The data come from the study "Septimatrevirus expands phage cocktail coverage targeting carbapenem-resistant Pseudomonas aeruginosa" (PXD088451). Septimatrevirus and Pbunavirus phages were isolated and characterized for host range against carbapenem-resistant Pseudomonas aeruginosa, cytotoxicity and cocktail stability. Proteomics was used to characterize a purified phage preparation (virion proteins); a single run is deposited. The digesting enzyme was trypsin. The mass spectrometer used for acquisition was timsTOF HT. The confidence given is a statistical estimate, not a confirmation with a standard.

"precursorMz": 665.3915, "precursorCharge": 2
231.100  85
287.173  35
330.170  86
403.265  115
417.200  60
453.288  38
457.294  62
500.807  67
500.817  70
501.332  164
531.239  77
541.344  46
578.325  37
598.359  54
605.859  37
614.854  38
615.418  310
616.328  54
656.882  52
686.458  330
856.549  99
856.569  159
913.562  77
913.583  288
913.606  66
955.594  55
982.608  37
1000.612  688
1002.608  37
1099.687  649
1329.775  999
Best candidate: TEVSGGLAIVK[+57.0215]AK, 0.65; or TEVSGGLAIVKAK[+57.0215], 0.05; or anything else, 0.30
Explained peaks (best match): 403.265 = y3, 615.418 = y5, 686.458 = y6, 856.569 = y8, 913.583 = y9, 457.294 = y9^2+, 1000.612 = y10, 500.807 = y10^2+, 1099.687 = y11, 231.100 = b2, 330.170 = b3, 417.200 = b4, 531.239 = b6, 982.608 = y10-H2O, 541.344 = y11-H2O^2+, 605.859 = y12-H2O^2+, 656.882 = p-NH3^2+, 1329.775 = p